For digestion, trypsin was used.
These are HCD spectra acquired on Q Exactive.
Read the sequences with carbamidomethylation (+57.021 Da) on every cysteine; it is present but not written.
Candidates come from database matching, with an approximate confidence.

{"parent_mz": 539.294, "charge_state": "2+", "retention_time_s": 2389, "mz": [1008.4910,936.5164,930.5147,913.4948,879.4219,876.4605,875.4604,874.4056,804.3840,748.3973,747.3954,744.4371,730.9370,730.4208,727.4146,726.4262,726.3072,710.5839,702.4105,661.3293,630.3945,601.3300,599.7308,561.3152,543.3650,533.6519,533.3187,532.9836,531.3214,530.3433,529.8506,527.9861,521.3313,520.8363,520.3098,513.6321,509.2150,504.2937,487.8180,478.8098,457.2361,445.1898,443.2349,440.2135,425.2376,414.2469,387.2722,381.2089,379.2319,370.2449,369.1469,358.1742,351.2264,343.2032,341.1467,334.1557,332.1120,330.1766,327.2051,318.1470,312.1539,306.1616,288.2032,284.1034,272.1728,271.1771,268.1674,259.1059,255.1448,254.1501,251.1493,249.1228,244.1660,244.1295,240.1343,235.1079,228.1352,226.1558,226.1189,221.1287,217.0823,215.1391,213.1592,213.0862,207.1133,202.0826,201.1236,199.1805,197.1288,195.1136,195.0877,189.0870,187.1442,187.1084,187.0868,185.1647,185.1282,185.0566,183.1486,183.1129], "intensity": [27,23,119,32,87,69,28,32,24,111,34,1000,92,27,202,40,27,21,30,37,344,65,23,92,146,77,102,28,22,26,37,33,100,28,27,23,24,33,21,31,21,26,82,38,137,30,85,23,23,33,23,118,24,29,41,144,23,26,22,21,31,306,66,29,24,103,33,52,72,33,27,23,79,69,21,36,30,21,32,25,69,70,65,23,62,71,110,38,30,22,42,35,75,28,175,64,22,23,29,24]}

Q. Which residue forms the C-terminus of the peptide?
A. Arginine (R).

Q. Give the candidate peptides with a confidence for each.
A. FWNSGVVIR
Confidence: confident

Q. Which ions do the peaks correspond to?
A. internal VI-CO = 185.16; internal NS = 202.08; internal VI = 213.16; internal SGV-H2O = 226.12; internal SGV = 244.13; internal NSG = 259.11; y2-NH3 = 271.18; y2 = 288.20; a2 = 306.16; b2 = 334.16; internal NSGV = 358.17; y3-NH3 = 370.24; y3 = 387.27; y5 = 543.37; y6 = 630.39; y7-H2O = 726.43; y7-NH3 = 727.41; y7 = 744.44; y8-NH3 = 913.49; y8 = 930.51

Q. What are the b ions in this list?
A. b2.

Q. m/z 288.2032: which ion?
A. The m/z 288.2032 peak is y2, meaning the last 2 residues (IR), charge 1+.

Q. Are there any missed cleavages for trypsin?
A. Zero missed sites.

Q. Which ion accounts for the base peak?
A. The ion observed at m/z 744.4371 is y7. It represents the last 7 residues (NSGVVIR), charge 1+.